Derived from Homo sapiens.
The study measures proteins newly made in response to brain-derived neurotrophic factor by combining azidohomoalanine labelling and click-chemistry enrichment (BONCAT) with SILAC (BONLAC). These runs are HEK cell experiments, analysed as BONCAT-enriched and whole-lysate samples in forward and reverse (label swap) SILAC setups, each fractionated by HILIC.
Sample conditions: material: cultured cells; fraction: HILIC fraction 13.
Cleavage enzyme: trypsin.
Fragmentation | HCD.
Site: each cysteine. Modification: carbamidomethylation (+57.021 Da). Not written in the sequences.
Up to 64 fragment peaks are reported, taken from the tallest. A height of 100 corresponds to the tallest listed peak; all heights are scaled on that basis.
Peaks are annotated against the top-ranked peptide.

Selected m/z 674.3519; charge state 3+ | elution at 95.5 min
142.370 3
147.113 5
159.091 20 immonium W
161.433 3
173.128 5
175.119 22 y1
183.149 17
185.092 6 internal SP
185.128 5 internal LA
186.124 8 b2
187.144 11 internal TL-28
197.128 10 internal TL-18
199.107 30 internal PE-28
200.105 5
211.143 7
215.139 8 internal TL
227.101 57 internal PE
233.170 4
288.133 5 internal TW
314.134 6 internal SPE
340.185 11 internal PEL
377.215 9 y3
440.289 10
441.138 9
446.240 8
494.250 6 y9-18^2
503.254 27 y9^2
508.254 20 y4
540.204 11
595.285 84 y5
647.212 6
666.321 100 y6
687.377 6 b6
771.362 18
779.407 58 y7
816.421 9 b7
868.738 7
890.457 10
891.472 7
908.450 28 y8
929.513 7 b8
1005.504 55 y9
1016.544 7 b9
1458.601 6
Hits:
1. GKTWTLELSPELASMTTR - 0.99
PTMs: none
Molecular formula: C88H145N23O29S
Precursor neutral mass: 2020.034 Da
Stretches of unproven order: G1-K2, T3-L6